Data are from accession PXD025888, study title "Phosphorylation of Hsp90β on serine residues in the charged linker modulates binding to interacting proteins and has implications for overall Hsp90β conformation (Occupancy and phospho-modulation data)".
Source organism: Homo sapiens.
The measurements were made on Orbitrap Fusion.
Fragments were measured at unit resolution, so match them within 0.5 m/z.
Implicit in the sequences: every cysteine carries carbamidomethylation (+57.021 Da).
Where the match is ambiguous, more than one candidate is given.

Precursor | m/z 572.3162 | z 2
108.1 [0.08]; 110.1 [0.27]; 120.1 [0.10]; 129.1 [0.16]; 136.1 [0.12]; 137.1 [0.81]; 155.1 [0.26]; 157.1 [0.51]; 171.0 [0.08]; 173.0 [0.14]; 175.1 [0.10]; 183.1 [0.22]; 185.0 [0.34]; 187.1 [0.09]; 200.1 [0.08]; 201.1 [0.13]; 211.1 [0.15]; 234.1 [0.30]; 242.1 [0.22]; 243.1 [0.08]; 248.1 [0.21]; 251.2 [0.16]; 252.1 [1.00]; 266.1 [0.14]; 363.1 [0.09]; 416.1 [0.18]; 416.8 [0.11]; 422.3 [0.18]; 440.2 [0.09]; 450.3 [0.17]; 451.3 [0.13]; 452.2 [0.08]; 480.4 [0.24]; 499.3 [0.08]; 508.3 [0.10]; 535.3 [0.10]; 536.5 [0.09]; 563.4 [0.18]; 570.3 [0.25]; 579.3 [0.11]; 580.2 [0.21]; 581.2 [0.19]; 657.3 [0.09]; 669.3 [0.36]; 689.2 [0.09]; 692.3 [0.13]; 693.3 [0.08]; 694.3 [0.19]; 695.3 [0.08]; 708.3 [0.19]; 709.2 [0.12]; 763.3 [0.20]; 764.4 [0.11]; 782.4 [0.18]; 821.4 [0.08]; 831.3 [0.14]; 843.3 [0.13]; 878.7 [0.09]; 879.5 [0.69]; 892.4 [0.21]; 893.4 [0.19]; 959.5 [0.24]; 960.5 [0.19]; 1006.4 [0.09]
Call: ALGAHLEAEPK[+8.0142]
Reliability: very high, 99%
Molecular formula: C44[13C]6H82N12[15N]2O16
Error: +0.3 ppm
Intensity explained: 50%
Bond coverage: 9 of 10
Source protein: Gamma-taxilin (TXLNG, Q9NUQ3)
Protein positions: 496-506
Observed mass: 1142.618 Da
Residues whose order the peaks leave open: A1-L2
Fragment annotation: 110.1 [immonium H], 137.1 [y1-H2O], 155.1 [y1], 157.1 [a2], 185.0 [b2], 234.1 [y2-H2O], 242.1 [b3], 252.1 [y2], 363.1 [y3-H2O], 416.1 [y7^2], 450.3 [b5], 452.2 [y4], 480.4 [y9^2], 535.3 [a6], 581.2 [y5], 692.3 [b7], 694.3 [y6], 695.3 [y6 iso1], 763.3 [b8], 764.4 [b8 iso1], 831.3 [y7], 892.4 [b9], 959.5 [y9]